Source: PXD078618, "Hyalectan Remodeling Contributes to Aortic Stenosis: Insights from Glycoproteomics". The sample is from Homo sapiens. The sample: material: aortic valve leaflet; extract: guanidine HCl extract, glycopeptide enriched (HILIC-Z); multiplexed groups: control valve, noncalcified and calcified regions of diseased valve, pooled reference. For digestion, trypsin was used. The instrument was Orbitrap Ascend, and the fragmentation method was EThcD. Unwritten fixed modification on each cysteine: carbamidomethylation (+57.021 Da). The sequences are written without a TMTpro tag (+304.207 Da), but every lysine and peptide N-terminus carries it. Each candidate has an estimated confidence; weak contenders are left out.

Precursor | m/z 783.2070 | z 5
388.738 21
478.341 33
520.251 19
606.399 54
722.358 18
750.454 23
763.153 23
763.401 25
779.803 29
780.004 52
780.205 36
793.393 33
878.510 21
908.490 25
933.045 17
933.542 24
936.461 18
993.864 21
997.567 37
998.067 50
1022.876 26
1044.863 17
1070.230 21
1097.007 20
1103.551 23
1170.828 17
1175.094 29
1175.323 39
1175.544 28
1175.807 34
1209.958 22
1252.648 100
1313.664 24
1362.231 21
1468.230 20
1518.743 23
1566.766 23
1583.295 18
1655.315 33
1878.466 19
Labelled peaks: 606.399 = c(2), 780.004 = p-NH3^5 13C, 998.067 = c(12)++ 13C, 997.567 = c(12)++, 780.205 = p-NH3^5 13C2, 478.341 = c(1), 793.393 = y(6), 779.803 = p-NH3^5, 933.542 = c(11)++ 13C, 750.454 = c(4), 878.510 = c(5), 722.358 = y(5), 933.045 = c(11)++
Candidate peptides:
1. RQSGQTDPLQKEELQSGVDAANSAAQQYQR (very likely, 90%)
Formula: C151[13C]14H269N47[15N]4O58
Monoisotopic mass: 3911.0019 Da
Error: -0.8 ppm
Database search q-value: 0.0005
Precursor neutral mass: 3910.999 Da
Order taken from the database: S3-G4, T6-K11, E13-A24, Q26-R30